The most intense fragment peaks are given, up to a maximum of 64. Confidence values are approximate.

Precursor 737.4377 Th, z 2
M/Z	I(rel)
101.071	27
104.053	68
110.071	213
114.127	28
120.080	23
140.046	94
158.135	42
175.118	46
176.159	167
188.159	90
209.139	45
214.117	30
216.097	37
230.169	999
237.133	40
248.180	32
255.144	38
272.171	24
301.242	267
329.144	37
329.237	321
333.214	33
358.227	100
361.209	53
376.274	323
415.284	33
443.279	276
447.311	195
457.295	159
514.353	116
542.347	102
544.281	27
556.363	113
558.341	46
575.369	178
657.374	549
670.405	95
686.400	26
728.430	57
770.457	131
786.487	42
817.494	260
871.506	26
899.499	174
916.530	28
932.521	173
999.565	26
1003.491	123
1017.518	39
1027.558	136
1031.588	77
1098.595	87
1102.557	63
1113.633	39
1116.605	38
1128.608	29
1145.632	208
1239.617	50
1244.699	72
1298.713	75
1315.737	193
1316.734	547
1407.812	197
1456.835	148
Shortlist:
#1 [TMT6plex]-VNVDIEQAK[TMT6plex], probability 99%
Modifications: a TMT 6/10/11-plex tag on the N-terminus and a TMT 6/10/11-plex tag on K9 | Share of listed intensity explained: 60% | Bond coverage: 8 of 8 | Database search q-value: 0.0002 | Protein: ATP-citrate synthase (NEMVEDRAFT_v1g211386, A7SFA3) | Position in protein: 72-80 | Organism: Nematostella vectensis | Order taken from the database: none
Annotation:
- 101.071: imm Q
- 214.117: int NV
- 230.169: cleaved tag
- 301.242: a(1)
- 329.144: int NVD
- 329.237: b(1)
- 376.274: y(1)
- 415.284: a(2)
- 443.279: b(2)
- 447.311: y(2)
- 514.353: a(3)
- 542.347: b(3)
- 558.341: y(3)-NH3
- 575.369: y(3)
- 657.374: b(4)
- 686.400: y(4)-H2O
- 728.430: p-H2O^2+
- 770.457: b(5)
- 817.494: y(5)
- 871.506: a(6)
- 899.499: b(6)
- 932.521: y(6)
- 999.565: a(7)
- 1027.558: b(7)
- 1031.588: y(7)
- 1098.595: b(8)
- 1128.608: y(8)-NH3
- 1145.632: y(8)

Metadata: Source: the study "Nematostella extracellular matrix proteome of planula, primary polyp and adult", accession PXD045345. Source species: Nematostella vectensis. Experimental condition: material: decellularized mesoglea (extracellular matrix). Peptides were produced with trypsin as the protease. The instrument in this experiment was Q Exactive.